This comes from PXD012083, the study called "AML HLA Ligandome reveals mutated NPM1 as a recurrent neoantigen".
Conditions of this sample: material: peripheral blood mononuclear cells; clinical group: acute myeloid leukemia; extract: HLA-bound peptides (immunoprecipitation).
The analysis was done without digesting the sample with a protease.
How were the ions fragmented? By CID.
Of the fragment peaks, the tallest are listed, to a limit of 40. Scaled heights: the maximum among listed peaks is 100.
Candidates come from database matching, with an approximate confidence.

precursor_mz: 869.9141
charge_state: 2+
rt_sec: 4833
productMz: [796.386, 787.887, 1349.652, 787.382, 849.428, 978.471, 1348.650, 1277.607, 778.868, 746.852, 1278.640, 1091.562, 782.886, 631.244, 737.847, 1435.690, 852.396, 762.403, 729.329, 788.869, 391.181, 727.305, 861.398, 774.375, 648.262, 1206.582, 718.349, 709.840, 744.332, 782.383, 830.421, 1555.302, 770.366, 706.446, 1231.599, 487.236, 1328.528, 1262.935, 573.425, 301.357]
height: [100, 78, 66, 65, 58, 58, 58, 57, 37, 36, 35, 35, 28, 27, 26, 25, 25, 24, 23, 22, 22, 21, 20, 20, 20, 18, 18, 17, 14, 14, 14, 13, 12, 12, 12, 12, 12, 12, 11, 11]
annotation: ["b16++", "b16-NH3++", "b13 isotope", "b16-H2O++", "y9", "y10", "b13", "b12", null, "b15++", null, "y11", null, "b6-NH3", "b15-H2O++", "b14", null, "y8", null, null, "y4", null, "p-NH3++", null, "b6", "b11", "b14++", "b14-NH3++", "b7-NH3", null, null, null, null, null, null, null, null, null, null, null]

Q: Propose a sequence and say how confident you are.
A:
#1 SNFNNALESKTAASGVE, probability 0.99

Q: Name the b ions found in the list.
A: b6, b11, b12, b13, b14, b15 and b16.